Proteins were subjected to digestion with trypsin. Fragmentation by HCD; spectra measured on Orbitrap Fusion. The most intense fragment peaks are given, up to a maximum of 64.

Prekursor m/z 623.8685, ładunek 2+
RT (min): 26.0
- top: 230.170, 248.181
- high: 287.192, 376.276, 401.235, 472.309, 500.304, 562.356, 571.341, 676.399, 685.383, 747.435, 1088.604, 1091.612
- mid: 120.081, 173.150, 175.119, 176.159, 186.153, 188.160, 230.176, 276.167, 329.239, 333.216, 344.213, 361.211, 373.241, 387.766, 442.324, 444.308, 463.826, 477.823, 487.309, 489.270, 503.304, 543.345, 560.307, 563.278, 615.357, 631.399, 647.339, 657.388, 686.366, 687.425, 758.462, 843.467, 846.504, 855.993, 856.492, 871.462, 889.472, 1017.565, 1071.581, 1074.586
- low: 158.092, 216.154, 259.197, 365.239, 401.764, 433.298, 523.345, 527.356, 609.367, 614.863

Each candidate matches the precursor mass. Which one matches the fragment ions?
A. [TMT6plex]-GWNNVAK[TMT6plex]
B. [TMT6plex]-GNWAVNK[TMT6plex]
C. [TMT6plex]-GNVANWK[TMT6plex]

(C)
Compare the matched b and y ions: 3 for A, 5 for B and 11 for C.

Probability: 0.99
Peak labels:
* 376.276 = y1
* 562.356 = y2
* 676.399 = y3
* 747.435 = y4
* 846.504 = y5
* 287.192 = b1
* 401.235 = b2
* 500.304 = b3
* 571.341 = b4
* 685.383 = b5
* 871.462 = b6
* 259.197 = a1
* 373.241 = a2
* 472.309 = a3
* 543.345 = a4
* 657.388 = a5
* 843.467 = a6
* 614.863 = parent-H2O 2+
* 615.357 = parent-NH3 2+
* 230.170 = whole tag